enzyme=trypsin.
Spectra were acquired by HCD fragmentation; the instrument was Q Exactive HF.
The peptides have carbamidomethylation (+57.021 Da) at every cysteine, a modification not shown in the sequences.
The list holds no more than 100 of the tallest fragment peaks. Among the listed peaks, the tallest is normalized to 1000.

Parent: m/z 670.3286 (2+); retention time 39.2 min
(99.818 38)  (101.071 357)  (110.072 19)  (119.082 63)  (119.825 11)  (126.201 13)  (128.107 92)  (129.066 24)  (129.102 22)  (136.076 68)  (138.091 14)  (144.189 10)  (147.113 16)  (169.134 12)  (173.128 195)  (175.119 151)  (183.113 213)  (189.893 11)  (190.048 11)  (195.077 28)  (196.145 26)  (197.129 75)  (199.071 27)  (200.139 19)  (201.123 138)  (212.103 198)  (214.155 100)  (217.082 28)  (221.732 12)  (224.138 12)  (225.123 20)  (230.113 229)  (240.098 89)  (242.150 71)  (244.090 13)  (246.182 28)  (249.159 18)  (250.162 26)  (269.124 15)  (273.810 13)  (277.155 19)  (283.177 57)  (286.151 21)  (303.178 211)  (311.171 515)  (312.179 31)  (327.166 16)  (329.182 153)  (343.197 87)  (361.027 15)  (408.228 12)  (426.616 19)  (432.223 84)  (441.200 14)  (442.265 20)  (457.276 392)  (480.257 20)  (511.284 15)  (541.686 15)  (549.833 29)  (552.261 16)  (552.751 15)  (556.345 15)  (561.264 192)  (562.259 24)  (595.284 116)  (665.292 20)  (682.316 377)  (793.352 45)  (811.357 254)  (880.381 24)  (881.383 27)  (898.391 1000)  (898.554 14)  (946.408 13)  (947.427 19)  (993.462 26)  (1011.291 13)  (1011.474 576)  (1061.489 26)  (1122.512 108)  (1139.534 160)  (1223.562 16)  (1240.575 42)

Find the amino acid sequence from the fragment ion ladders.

Precursor (2+) at m/z 670.3286: neutral mass 1338.643 Da.

y series | from C-terminus | start H2O + H+ (19.018):
y1 175.119: +156.101 = R
y2 303.178: +128.059 = Q
y3 432.223: +129.045 = E
y4 595.284: +163.061 = Y
y5 682.316: +87.032 = S
y6 811.357: +129.041 = E
y7 898.391: +87.034 = S
y8 1011.474: +113.083 = L/I
y9 1139.534: +128.060 = Q
y10 1240.575: +101.041 = T
The last y ion falls 99.07 short of MH+, which corresponds to V

b series, reading in from the N-terminus, initial value a proton (1.007):
b2 201.123: +200.116 = a gap, perhaps L/I + S, or T + V
b3 329.182: +128.059 = Q
b4 442.265: +113.083 = L/I

The matched peptide reads VTQLSESYEQR and has a calculated mass of 1338.642 Da. The ladders do not distinguish L from I.

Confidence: 0.99
Interpreted peaks:
101.07: immonium Q
136.08: immonium Y
173.13: a2+
175.12: y1+
183.11: b2-H2O+
199.07: internal-SE-H2O
201.12: b2+
212.10: internal-TQ-H2O
214.16: internal-QL-CO
217.08: internal-SE
230.11: internal-TQ
242.15: internal-QL
286.15: y2-NH3+
303.18: y2+
311.17: b3-H2O+
329.18: b3+
343.20: internal-TQL
432.22: y3+
442.27: b4+
511.28: b5-H2O+
561.26: y9-H2O++
595.28: y4+
665.29: y5-NH3+
682.32: y5+
793.35: y6-H2O+
811.36: y6+
880.38: y7-H2O+
898.39: y7+
993.46: y8-H2O+
1011.47: y8+
1122.51: y9-NH3+
1139.53: y9+
1223.56: y10-NH3+
1240.58: y10+